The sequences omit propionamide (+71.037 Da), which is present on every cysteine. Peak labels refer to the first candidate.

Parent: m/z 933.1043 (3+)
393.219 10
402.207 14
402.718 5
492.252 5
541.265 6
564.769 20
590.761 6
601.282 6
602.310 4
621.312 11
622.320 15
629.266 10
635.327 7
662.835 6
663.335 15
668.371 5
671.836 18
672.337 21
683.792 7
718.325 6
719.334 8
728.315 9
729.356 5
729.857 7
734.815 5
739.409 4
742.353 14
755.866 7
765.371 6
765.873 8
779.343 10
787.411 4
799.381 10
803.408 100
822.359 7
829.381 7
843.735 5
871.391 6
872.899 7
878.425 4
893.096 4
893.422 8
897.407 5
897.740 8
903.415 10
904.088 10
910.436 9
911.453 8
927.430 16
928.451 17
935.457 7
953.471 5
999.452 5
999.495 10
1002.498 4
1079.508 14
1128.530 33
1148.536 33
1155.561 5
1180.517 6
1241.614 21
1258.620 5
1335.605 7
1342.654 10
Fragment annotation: 803.408 (y7), 402.207 (y7++), 1079.508 (y9), 728.315 (y12++), 629.266 (b5), 742.353 (b6), 829.381 (b7), 928.451 (b8), 999.495 (b9), 1128.530 (b10), 564.769 (b10++), 1241.614 (b11), 621.312 (b11++), 1342.654 (b12), 671.836 (b12++), 729.356 (b13++), 910.436 (b8-H2O), 662.835 (b12-H2O++), 927.430 (precursor-NH3+++), 672.337 (b12++ isotope), 729.857 (b13++ isotope)
Possible peptides:
- AYHEQLSVAEITS[+27.9949]SCFEPNSQMVK	very low, 25%
- AYHEQLSVAEITSS[+27.9949]CFEPNSQMVK	very low, 15%
The site of the modification is ambiguous.
Observed mass: 2796.291 Da

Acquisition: The sample was obtained from Homo sapiens. Sample conditions: material: cerebral cortex; clinical group: chronic traumatic encephalopathy; extract: sarkosyl-insoluble fraction. Digestion was done with trypsin. Recorded on timsTOF Pro.